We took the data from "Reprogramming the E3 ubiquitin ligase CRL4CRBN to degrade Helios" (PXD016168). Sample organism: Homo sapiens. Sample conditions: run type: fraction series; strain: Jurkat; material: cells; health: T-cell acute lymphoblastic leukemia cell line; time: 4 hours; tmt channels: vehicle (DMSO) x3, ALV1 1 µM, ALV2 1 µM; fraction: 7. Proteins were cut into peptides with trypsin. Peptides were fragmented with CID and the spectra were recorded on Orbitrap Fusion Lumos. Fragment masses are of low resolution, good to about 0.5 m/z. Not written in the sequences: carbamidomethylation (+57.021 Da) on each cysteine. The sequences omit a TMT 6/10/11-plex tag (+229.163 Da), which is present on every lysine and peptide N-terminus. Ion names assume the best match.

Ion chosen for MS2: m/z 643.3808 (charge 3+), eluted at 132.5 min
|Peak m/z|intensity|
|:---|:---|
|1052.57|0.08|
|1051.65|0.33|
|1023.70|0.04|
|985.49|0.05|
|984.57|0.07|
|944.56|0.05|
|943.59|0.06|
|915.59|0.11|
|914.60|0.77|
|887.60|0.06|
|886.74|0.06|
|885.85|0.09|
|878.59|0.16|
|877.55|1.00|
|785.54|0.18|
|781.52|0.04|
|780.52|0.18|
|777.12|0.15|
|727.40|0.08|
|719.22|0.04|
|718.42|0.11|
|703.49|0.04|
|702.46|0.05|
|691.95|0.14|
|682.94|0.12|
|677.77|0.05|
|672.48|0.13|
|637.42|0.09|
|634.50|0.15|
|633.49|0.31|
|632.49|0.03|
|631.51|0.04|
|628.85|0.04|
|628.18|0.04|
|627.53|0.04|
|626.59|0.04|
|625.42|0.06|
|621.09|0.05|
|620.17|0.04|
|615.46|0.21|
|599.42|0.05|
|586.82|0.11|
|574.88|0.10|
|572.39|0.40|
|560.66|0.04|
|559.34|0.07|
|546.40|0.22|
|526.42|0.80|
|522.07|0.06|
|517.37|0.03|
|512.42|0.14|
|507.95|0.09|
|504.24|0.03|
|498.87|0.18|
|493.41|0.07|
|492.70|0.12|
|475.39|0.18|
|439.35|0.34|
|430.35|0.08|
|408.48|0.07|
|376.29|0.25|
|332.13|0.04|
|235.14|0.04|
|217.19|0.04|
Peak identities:
ion	m/z
y1	376.29
y6-H2O^2+	430.35
y6^2+	439.35
y2	475.39
y7-H2O^2+	498.87
y7^2+	507.95
b7^2+	526.42
y3	546.40
b3	559.34
y8^2+	572.39
b8^2+	574.88
y4-H2O	615.46
y9^2+	628.85
y4	633.49
y4 13C	634.50
prec-H2O^3+	637.42
b4	672.48
b10-H2O^2+	682.94
b10^2+	691.95
b11-H2O^2+	718.42
b11^2+	727.40
b12^2+	777.12
y5	780.52
y5 13C	781.52
b5 or y12^2+	785.54
y6	877.55
y6 13C	878.59
b6	914.60
b6 13C	915.59
b7	1051.65
b7 13C	1052.57
Peptide call: ETVLLEHPFSAVK (confidence 99%)
Modifications: only the fixed ones; Formula: C84[13C]8H148N18[15N]2O24; Calculated mass: 1927.1184 Da; Mass error: +1.1 ppm; Intensity explained: 79%; From protein: Coiled-coil domain-containing protein 66 (CCDC66, A2RUB6); Residues: 313-325; Taxon: Homo sapiens